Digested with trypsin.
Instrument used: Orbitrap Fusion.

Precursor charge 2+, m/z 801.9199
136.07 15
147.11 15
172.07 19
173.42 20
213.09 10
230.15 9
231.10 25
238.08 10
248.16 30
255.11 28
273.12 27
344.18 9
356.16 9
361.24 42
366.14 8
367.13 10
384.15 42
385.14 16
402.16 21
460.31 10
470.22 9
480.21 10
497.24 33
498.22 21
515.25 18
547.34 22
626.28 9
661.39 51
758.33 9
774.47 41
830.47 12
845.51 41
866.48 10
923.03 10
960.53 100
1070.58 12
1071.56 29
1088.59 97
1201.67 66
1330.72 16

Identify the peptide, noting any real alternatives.
  GNTELQDAINSVLTK - very high, 99%

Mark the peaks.
y9 960.53, y10 1088.59, y11 1201.67, y6 661.39, y3 361.24, b4-H2O 384.15, y7 774.47, y8 845.51, b5-H2O 497.24, y2 248.16, y10-NH3 1071.56, b3-H2O 255.11, b3 273.12, internal TE 231.10, y5 547.34, b5-NH3 498.22, b4 402.16, b2 172.07, b5 515.25, b4-NH3 385.14, y12 1330.72, y1 147.11, y10-H2O 1070.58, y4 460.31, internal TE-H2O 213.09, internal TEL 344.18, b7 758.33, b6-NH3 626.28, y2-H2O 230.15

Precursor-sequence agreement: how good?
Compared with the calculated m/z (801.9203), the error amounts to -0.5 ppm.